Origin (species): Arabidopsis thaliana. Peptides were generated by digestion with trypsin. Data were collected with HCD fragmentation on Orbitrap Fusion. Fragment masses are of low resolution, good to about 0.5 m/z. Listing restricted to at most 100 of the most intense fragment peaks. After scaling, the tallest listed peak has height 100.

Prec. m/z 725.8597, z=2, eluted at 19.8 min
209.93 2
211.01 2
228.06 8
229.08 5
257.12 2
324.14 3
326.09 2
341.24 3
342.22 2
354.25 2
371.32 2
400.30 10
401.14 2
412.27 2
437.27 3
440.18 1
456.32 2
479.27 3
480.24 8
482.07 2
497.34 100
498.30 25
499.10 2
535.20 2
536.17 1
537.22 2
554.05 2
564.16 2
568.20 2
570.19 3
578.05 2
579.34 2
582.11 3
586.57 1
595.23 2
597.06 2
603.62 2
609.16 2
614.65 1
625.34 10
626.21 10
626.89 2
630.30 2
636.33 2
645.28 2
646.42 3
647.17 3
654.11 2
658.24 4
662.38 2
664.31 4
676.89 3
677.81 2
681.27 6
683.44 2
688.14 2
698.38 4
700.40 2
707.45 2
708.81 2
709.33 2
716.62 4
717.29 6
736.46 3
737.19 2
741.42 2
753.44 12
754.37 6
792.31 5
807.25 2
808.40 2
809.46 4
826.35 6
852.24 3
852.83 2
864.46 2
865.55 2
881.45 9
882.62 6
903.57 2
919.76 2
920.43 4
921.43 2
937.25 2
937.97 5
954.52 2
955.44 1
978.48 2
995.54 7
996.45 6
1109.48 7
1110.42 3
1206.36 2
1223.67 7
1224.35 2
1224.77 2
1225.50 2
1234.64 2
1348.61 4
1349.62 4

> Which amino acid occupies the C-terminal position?
Arginine, i.e. R.

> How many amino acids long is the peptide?
Length: 12 residues.

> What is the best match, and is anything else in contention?
LNNNNQQQPPQR
Assignment confidence: 99%

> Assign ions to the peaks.
228.06  b2
324.14  b3-H2O
342.22  b3
400.30  y3
401.14  y3+i
456.32  b4
479.27  y4-H2O
480.24  y4-NH3
497.34  y4
570.19  b5
625.34  y5
681.27  b6-NH3
698.38  b6
736.46  y6-NH3
753.44  y6
754.37  y6+i
809.46  b7-NH3
826.35  b7
864.46  y7-NH3
881.45  y7
882.62  y7+i
954.52  b8
955.44  b8+i
978.48  y8-NH3
995.54  y8
1109.48  y9
1110.42  y9+i
1223.67  y10

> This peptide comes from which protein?
Trihelix transcription factor DF1 (DF1, Q9C6K3), residues 353 to 364 (other genes whose proteins hold it: 1).

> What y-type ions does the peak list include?
y3, y4, y5, y6, y7, y8, y9 and y10.

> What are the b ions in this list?
b2, b3, b4, b5, b6, b7 and b8.